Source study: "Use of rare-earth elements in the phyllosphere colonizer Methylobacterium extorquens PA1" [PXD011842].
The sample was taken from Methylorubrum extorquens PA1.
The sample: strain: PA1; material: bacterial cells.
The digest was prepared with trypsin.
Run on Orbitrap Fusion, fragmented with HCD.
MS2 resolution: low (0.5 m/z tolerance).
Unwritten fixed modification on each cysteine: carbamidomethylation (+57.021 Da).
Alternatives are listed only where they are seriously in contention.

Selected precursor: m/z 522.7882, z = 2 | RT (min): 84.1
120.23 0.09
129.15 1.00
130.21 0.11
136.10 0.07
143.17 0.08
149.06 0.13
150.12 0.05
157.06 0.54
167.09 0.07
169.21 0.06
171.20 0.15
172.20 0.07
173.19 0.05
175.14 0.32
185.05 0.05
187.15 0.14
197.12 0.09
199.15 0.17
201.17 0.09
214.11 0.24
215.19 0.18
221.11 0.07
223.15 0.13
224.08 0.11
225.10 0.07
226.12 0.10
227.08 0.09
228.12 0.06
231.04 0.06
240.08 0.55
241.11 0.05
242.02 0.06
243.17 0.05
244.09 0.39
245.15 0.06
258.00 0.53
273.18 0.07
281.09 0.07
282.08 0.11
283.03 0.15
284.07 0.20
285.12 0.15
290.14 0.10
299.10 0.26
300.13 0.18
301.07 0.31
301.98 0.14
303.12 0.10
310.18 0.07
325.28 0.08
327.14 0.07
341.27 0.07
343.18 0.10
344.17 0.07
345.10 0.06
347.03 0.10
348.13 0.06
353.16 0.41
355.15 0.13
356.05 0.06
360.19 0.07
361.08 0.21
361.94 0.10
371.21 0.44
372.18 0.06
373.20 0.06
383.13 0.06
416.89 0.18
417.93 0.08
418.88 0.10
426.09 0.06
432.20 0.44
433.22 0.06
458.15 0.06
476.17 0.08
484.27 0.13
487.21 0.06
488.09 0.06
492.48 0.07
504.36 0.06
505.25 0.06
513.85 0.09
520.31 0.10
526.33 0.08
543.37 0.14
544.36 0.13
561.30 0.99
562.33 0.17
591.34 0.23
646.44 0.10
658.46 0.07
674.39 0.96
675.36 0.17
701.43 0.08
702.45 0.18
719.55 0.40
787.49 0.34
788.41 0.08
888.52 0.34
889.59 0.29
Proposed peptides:
1) (carb)-ITLIEAADR	strong, 90%
Modified residues: carbamylation on the N-terminus
Elemental formula: C44H77N13O16
Monoisotopic mass: 1043.5611 Da
Error: +0.7 ppm
Measured neutral mass: 1043.562 Da
Order taken from the database: none
Peak identities: 175.14 = y1 +R, 290.14 = y2 +D, 361.08 = y3 +A, 432.20 = y4 +A, 561.30 = y5 +E, 281.09 = y5++, 674.39 = y6 +I, 787.49 = y7 +L, 888.52 = y8 +T, 157.06 = b1 +(carb)-I, 258.00 = b2 +T, 371.21 = b3 +L, 484.27 = b4 +I, 273.18 = y2-NH3, 240.08 = b2-H2O, 353.16 = b3-H2O, 129.15 = a1, 343.18 = a3 or y3-H2O, 513.85 = p-H2O++, 372.18 = b3 M+1, 433.22 = y4 M+1, 562.33 = y5 M+1, 675.36 = y6 M+1, 788.41 = y7 M+1